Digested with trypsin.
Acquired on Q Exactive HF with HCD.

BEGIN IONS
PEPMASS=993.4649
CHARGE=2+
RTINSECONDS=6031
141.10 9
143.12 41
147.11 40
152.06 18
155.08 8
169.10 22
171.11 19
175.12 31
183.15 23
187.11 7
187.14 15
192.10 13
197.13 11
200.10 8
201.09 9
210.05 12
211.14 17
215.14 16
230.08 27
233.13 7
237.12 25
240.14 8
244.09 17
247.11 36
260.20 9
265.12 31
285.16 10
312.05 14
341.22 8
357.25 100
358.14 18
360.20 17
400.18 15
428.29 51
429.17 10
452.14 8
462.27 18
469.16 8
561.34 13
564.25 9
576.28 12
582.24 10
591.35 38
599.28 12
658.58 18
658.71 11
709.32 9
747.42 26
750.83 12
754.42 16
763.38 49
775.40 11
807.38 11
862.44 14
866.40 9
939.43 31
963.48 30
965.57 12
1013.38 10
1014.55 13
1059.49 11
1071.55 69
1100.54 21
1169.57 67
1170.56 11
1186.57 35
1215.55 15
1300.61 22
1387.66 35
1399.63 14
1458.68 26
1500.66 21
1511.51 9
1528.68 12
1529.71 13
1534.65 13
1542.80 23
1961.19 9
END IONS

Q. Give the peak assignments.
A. 143.12 [a2]; 147.11 [y1]; 171.11 [b2]; 260.20 [y2]; 285.16 [b3]; 357.25 [y3]; 358.14 [internal-NDQ]; 400.18 [b4]; 428.29 [y4]; 429.17 [internal-NDQA]; 591.35 [y5]; 599.28 [b6]; 754.42 [y6]; 1014.55 [y8]; 1071.55 [y9]; 1169.57 [y10-NH3]; 1186.57 [y10]; 1300.61 [y11]; 1387.66 [y12]; 1458.68 [y13]

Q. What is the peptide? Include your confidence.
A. GINDQASNN[Deamidated]GPYYYAPIK
Reliability: firm, 99%

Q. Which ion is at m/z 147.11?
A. The identity of the m/z 147.11 peak is y1: the last residue (K), charge 1+.